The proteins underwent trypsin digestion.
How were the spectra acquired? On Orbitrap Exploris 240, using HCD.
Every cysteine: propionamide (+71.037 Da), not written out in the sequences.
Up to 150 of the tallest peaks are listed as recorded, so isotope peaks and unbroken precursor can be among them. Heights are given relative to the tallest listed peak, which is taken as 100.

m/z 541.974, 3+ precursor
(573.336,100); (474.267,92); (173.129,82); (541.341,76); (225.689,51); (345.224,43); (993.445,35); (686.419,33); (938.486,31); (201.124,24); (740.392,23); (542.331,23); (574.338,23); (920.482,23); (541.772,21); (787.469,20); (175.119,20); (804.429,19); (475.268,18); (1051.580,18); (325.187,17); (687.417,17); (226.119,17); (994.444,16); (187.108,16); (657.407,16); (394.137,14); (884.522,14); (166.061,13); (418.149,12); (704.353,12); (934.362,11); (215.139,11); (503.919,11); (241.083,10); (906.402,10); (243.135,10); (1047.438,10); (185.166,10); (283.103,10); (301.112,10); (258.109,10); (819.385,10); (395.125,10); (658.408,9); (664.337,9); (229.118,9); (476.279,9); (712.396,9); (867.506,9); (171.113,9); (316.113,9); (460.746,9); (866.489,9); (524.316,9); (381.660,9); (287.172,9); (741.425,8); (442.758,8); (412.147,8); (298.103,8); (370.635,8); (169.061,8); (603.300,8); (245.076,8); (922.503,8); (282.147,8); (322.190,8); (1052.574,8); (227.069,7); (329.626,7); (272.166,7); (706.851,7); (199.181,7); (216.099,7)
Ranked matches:
* [Formyl]-KAPQVSTPTLVEIGR, probability 55%
Fragment assignments: internal IG (171.11), y1 (175.12), internal VS (187.11), internal VE-CO (201.12), internal TL (215.14), internal PQ (226.12), internal VE (229.12), internal EI (243.14), y5++ (287.17), b3 (325.19), y3 (345.22), b9-H2O++ (460.75), y4 (474.27), y4 iso1 (475.27), y5 (573.34), y5 iso1 (574.34), y6 (686.42), y6 iso1 (687.42), a7 (712.40), b7 (740.39), y7 (787.47), y8 (884.52), b9-H2O (920.48), b9 (938.49), b10 (1051.58), b10 iso1 (1052.57)